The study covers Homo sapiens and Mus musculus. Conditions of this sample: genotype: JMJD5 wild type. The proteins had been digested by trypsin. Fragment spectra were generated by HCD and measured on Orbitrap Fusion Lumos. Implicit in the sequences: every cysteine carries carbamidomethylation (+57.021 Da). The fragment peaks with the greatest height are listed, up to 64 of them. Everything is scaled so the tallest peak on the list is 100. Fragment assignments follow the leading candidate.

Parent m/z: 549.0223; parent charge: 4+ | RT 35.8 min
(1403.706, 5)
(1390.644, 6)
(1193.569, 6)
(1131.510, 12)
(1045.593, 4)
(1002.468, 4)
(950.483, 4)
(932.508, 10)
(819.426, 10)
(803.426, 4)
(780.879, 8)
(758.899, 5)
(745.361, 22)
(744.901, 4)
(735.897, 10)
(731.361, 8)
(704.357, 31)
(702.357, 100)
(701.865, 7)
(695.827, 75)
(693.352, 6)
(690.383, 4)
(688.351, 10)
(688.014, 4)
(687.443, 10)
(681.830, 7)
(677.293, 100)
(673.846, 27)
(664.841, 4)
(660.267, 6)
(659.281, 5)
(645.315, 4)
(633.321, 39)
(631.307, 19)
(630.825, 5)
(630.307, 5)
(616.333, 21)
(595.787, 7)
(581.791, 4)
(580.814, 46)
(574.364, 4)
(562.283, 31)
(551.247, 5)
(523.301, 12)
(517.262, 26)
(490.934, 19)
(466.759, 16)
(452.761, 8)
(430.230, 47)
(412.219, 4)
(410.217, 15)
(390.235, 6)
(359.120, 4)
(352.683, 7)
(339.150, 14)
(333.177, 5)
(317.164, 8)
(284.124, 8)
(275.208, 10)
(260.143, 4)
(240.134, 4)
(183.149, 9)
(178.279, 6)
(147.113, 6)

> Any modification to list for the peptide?
No modification to report.

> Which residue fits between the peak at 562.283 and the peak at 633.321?
Here the gap is 71.038, a match for alanine (A) with its residue mass of 71.037.

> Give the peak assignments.
* 695.827 = b11(2+)
* 633.321 = y6
* 704.357 = y7
* 562.283 = y5
* 745.361 = b12(2+)
* 631.307 = b10(2+)
* 275.208 = y2
* 780.879 = b13(2+)
* 317.164 = b3
* 352.683 = y7(2+)
* 595.787 = b9(2+)
* 1390.644 = b11
* 147.113 = y1
* 390.235 = y3
* 260.143 = b2
* 645.315 = y17(3+)
* 359.120 = AGDD internal
* 803.426 = y8
* 688.014 = y18(3+)

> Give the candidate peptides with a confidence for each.
MKGDYYRYLAEVAAGDDKK (confidence 99%)
Likely co-fragmented peptide: PIWRHEILDADGICSPGEK, charge 4, m/z 549.02; its peaks: y3 333.177, y4 430.230, y5 517.262, y6 677.293, b5 690.383, b6 819.426, b7 932.508, b8 1045.593, b12 1403.706